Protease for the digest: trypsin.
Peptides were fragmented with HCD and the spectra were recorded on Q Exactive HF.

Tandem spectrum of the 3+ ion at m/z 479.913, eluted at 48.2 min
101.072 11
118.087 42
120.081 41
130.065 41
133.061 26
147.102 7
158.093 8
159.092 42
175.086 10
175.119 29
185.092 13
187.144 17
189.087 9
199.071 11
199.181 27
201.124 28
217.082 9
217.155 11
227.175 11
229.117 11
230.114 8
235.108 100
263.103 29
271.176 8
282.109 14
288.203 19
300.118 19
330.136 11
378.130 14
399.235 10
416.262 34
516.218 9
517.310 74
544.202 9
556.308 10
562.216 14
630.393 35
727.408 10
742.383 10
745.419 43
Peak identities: 175.119: y1, 288.203: y2, 416.262: y3, 517.310: y4, 630.393: y5, 745.419: y6, 263.103: b2, 378.130: b3, 158.093: y1-NH3, 271.176: y2-NH3, 399.235: y3-NH3, 727.408: y6-H2O, 562.216: b5-H2O, 235.108: a2, 189.087: int(DT-CO), 199.071: int(DT-H2O), 201.124: int(LD-CO), 217.082: int(DT), 229.117: int(LD), 230.114: int(TQ), 101.072: Imm-Q, 120.081: Imm-F
Best hit: DFDTTLDLTQIR
Certainty: firm
Not ruled out: none found
PTMs: none | Monoisotopic mass: 1436.7147 Da | Explained intensity: 63% | Bond coverage: 8 of 11 | Measured neutral mass: 1436.717 Da